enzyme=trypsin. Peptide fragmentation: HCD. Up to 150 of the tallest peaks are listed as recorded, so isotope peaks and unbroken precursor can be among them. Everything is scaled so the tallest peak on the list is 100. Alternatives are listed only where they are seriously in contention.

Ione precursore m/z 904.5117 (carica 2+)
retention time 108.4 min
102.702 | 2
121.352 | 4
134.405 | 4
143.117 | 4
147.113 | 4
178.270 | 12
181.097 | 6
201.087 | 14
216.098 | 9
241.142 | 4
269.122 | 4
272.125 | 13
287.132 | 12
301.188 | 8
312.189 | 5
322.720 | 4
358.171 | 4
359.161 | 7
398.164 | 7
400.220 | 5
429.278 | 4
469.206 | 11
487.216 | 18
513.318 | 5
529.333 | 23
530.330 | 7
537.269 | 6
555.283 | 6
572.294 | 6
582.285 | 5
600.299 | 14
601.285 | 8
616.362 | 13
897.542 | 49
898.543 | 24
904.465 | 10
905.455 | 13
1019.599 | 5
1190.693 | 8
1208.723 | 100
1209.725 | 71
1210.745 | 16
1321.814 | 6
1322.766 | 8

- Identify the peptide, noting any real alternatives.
  AEASQIPTIPALSPLTAK
Reliability: firm, 99%

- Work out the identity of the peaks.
  y12 1208.723, y12 M+1 1209.725, y9 897.542, y9 M+1 898.543, y5 529.333, b5 487.216, b2 201.087, b6 600.299, b3 272.125, y6 616.362, b5-18 469.206, int(SQ) 216.098, y3-18 301.188, b4 359.161, y13 1321.814, int(ASQI) 400.220, b6-18 582.285, y1 147.113

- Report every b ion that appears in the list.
  b2, b3, b4, b5 and b6.

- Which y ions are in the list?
  y1, y5, y6, y9, y12 and y13.